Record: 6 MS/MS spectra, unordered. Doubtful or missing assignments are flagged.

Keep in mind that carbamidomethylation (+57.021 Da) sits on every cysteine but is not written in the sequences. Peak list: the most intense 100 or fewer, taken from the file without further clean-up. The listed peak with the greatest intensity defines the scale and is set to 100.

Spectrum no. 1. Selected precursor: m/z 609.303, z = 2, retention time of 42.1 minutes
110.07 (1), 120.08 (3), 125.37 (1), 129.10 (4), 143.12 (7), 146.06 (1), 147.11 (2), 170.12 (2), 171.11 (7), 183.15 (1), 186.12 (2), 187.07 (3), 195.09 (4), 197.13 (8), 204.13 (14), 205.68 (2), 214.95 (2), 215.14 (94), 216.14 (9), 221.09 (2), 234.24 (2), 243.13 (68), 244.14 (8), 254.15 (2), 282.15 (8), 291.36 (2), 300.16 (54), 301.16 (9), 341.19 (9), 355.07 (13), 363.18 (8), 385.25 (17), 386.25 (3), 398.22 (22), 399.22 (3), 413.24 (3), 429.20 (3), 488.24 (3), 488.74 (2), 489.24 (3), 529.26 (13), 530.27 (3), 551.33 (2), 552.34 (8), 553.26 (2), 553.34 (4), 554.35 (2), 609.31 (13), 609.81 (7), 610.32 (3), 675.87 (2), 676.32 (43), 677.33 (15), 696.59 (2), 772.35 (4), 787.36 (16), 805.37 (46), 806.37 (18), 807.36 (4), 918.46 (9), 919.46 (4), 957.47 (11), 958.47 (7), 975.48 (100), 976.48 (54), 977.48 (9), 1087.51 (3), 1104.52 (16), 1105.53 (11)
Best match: IEGLEFMGHGK
Confidence in the match: 99%
Fragment ions: imm. H 110.07, imm. F 120.08, y1-H2O 129.10, internal GL-CO 143.12, y1 147.11, internal GL 171.11, y2-H2O 186.12, internal EG 187.07, internal GH 195.09, y2 204.13, a2 215.14, a2 iso1 216.14, b2 243.13, b2 iso1 244.14, b3-H2O 282.15, b3 300.16, b3 iso1 301.16, y3 341.19, a4 385.25, a4 iso1 386.25, y4 398.22, y4 iso1 399.22, b4 413.24, internal EGLE 429.20, y9²⁺ 488.24, y9²⁺ iso1 488.74, y9²⁺ iso2 489.24, y5 529.26, precursor²⁺ 609.31, precursor²⁺ iso1 609.81, y6 676.32, y7-H2O 787.36, y7 805.37, y7 iso1 806.37, y8 918.46, y8 iso1 919.46, y9-H2O 957.47, y9-H2O iso1 958.47, y9 975.48, y9 iso1 976.48, y9 iso2 977.48, y10 1104.52, y10 iso1 1105.53

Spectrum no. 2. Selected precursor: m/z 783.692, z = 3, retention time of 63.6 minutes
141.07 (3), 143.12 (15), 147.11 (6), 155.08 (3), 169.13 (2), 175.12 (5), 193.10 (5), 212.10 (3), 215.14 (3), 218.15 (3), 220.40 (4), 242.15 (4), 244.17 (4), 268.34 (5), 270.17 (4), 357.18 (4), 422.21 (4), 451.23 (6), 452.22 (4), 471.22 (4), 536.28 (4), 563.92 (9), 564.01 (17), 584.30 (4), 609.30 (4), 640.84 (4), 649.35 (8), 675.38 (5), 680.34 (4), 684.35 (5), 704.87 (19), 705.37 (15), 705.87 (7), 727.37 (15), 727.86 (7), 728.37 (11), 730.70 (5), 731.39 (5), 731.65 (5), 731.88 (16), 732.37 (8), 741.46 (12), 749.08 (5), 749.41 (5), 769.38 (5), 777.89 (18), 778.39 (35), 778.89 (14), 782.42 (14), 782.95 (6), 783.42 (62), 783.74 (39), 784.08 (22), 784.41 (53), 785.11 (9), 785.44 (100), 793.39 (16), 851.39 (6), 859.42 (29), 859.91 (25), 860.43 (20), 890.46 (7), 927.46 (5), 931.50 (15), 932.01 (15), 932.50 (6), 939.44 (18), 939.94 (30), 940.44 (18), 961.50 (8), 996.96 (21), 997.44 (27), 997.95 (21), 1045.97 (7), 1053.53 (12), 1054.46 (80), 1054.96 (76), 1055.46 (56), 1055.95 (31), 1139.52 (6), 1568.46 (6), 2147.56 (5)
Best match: AGIDDCYTSARGCTATLGNFAK
Confidence in the match: 90%
Fragment ions: y1 147.11, y2 218.15, b3 242.15, b4 357.18, y5 536.28, y14²⁺ 727.37, y15-NH3²⁺ 769.38, y15²⁺ 777.89, y16²⁺ 859.42, y16²⁺ iso1 859.91, y17²⁺ 939.44, y17²⁺ iso1 939.94, y17²⁺ iso2 940.44, y18²⁺ 996.96, y19²⁺ 1054.46, y19²⁺ iso1 1054.96, y19²⁺ iso2 1055.46, y21²⁺ 1139.52

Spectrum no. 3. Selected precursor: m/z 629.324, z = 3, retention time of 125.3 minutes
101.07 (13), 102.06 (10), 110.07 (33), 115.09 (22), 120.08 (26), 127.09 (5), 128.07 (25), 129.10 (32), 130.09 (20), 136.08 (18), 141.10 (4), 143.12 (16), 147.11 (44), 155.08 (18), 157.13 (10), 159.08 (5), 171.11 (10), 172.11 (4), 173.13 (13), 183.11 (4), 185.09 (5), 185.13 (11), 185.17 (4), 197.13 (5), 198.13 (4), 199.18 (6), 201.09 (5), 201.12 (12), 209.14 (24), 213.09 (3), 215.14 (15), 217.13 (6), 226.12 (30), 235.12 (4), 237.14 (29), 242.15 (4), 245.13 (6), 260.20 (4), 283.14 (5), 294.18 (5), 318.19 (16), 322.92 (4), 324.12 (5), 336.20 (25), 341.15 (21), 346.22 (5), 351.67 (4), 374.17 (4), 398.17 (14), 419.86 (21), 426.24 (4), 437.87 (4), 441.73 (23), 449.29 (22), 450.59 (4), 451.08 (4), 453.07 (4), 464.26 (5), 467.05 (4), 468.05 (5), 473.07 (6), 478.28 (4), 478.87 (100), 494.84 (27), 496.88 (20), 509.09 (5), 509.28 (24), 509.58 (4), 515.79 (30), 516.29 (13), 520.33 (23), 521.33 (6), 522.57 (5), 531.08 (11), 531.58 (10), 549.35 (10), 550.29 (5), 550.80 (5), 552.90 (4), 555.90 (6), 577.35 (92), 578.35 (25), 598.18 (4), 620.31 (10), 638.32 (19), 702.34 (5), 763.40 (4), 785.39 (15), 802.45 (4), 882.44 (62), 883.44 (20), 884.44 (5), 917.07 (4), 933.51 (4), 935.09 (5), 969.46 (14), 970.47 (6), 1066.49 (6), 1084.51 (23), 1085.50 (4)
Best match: HVVIAGPQDSPFEGGTFK
Confidence in the match: 99%
Fragment ions: imm. Q 101.07, imm. E 102.06, imm. H 110.07, imm. F 120.08, internal GP-CO 127.09, y1-H2O 129.10, y1-NH3 130.09, y1 147.11, internal GP 155.08, internal IA-CO 157.13, internal GT 159.08, internal SP 185.09, internal IA 185.13, internal PQ-CO 198.13, a2 209.14, internal PF-CO 217.13, internal PQ 226.12, b2 237.14, internal IAG 242.15, internal PF 245.13, internal GPQ 283.14, y2 294.18, b3-H2O 318.19, b3 336.20, internal PQD 341.15, internal PFE 374.17, internal GPQD 398.17, y8²⁺ 441.73, b4 449.29, y5 509.28, b5 520.33, b5 iso1 521.33, a6 549.35, b6 577.35, b6 iso1 578.35, y6-H2O 620.31, y6 638.32, y7 785.39, b8 802.45, y8 882.44, y9 969.46, y9 iso1 970.47, y10-H2O 1066.49, y10 1084.51, y10 iso1 1085.50

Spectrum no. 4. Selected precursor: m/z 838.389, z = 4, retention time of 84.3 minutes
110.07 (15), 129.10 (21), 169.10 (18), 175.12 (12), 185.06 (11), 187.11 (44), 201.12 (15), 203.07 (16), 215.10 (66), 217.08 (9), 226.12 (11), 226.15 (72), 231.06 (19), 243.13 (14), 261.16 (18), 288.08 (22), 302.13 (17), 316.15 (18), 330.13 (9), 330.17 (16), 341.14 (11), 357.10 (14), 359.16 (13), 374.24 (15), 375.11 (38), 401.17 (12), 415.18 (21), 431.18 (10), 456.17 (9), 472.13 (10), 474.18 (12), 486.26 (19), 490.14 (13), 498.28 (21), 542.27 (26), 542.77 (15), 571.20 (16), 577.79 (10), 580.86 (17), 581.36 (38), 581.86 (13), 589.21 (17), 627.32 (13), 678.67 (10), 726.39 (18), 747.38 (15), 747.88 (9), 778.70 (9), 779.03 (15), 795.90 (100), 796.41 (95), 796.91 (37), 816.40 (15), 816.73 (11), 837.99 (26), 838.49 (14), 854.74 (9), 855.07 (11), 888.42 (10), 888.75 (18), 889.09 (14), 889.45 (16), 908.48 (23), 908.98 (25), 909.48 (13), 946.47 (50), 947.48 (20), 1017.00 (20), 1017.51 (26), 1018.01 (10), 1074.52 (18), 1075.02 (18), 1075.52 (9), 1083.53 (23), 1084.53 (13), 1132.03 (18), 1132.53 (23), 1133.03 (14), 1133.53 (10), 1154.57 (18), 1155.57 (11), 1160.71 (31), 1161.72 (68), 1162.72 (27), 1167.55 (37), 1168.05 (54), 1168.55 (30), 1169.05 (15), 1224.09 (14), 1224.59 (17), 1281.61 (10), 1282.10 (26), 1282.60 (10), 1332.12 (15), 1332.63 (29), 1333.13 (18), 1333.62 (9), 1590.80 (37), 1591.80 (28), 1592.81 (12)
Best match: VDSGN[+0.9840]DVTDIADDGCPKPPEIAHGYVEHSVR
Confidence in the match: 98%
Fragment ions: imm. H 110.07, y1 175.12, internal DS-H2O 185.06, a2 187.11, internal VT 201.12, internal DS 203.07, b2 215.10, internal TD 217.08, internal PK 226.15, internal N[+0.9840]D 231.06, internal EI 243.13, internal GN[+0.9840]D 288.08, b3 302.13, internal DVT 316.15, internal N[+0.9840]DV 330.13, internal TDI 330.17, b4-H2O 341.14, b4 359.16, internal DSGN[+0.9840] 375.11, internal DIAD 415.18, internal N[+0.9840]DVT 431.18, b5-H2O 456.17, b5 474.18, y4 498.28, y9²⁺ 542.27, y9²⁺ iso1 542.77, b6-H2O 571.20, y10²⁺ 577.79, b6 589.21, y5 627.32, y6 726.39, y13²⁺ 747.38, y13²⁺ iso1 747.88, y21³⁺ 778.70, y21³⁺ iso1 779.03, y14²⁺ 795.90, y14²⁺ iso1 796.41, y14²⁺ iso2 796.91, y22³⁺ 816.40, y22³⁺ iso1 816.73, y23³⁺ 854.74, y23³⁺ iso1 855.07, y24³⁺ 888.42, y24³⁺ iso1 888.75, y24³⁺ iso2 889.09, y7 889.45, y16²⁺ 908.48, y16²⁺ iso1 908.98, y16²⁺ iso2 909.48, y8 946.47, y8 iso1 947.48, y18²⁺ 1017.00, y18²⁺ iso1 1017.51, y18²⁺ iso2 1018.01, y19²⁺ 1074.52, y19²⁺ iso1 1075.02, y19²⁺ iso2 1075.52, y9 1083.53, y9 iso1 1084.53, y20²⁺ 1132.03, y20²⁺ iso1 1132.53, y20²⁺ iso2 1133.03, y20²⁺ iso3 1133.53, y10 1154.57, y10 iso1 1155.57, y21²⁺ 1167.55, y21²⁺ iso1 1168.05, y21²⁺ iso2 1168.55, y21²⁺ iso3 1169.05, y22²⁺ 1224.09, y22²⁺ iso1 1224.59, y23²⁺ 1281.61, y23²⁺ iso1 1282.10, y23²⁺ iso2 1282.60, y24²⁺ 1332.12, y24²⁺ iso1 1332.63, y24²⁺ iso2 1333.13, y24²⁺ iso3 1333.62, y14 1590.80, y14 iso1 1591.80, y14 iso2 1592.81

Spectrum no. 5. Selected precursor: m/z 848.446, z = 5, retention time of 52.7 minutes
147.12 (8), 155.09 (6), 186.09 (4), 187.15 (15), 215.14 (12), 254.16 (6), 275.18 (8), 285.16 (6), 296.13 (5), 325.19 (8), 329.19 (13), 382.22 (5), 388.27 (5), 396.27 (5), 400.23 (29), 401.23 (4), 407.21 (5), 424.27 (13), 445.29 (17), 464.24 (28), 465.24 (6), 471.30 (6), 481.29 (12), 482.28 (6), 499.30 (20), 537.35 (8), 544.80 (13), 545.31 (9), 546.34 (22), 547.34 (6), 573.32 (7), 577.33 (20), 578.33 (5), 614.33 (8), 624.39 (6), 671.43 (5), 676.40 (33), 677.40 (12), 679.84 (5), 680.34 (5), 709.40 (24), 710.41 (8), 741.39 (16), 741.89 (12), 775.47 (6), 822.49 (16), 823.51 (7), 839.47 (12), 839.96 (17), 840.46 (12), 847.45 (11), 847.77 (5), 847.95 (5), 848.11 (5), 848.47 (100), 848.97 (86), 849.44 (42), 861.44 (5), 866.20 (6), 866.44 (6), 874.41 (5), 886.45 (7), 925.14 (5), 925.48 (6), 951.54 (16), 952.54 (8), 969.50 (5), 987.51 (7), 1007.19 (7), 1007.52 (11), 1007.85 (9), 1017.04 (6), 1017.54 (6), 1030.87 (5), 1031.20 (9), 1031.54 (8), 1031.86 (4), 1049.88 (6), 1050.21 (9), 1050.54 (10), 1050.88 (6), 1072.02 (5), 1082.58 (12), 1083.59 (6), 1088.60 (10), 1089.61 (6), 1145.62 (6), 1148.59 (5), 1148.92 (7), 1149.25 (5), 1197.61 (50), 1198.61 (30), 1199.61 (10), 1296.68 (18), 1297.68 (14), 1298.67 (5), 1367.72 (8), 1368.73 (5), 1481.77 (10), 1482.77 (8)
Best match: [+42.0106]-NITDISRNITSIHIENWRSLHTLNAVDMELYTGLQK
Confidence in the match: 60%
Alternatives: something else (confidence 40%)
Fragment ions: b15-H2O²⁺ 866.44, y18²⁺ 1017.04, y18²⁺ iso1 1017.54

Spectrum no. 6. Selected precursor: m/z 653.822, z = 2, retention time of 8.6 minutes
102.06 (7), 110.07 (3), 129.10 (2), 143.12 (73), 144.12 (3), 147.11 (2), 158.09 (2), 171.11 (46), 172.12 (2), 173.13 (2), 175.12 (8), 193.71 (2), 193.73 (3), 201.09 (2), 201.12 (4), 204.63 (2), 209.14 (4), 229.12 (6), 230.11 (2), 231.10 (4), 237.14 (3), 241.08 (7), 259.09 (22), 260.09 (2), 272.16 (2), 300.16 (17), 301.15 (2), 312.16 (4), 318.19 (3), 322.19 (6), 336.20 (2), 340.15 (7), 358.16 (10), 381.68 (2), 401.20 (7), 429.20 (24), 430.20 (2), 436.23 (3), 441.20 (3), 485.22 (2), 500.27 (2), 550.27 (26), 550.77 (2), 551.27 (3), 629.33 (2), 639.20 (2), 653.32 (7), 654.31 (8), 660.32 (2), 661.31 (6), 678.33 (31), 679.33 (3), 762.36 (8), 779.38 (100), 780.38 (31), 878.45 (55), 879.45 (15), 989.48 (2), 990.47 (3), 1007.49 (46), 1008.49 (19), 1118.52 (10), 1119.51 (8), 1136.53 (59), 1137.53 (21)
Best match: AVEEVTQNNFR
Confidence in the match: 99%
Fragment ions: imm. E 102.06, a2 143.12, a2 iso1 144.12, y1-NH3 158.09, b2 171.11, b2 iso1 172.12, internal VT-CO 173.13, y1 175.12, internal VT 201.12, internal VE 229.12, internal TQ 230.11, internal EE-CO 231.10, internal EE-H2O 241.08, internal EE 259.09, internal EE iso1 260.09, b3 300.16, y2 322.19, internal VEE-H2O 340.15, internal VEE 358.16, y6-NH3²⁺ 381.68, a4 401.20, b4 429.20, b4 iso1 430.20, y3 436.23, y4 550.27, y5-NH3 661.31, y5 678.33, y5 iso1 679.33, y6-NH3 762.36, y6 779.38, y6 iso1 780.38, y7 878.45, y7 iso1 879.45, y8-H2O 989.48, y8-NH3 990.47, y8 1007.49, y8 iso1 1008.49, y9-H2O 1118.52, y9 1136.53, y9 iso1 1137.53

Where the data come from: Source species: Homo sapiens. The peptide ions were fragmented by HCD.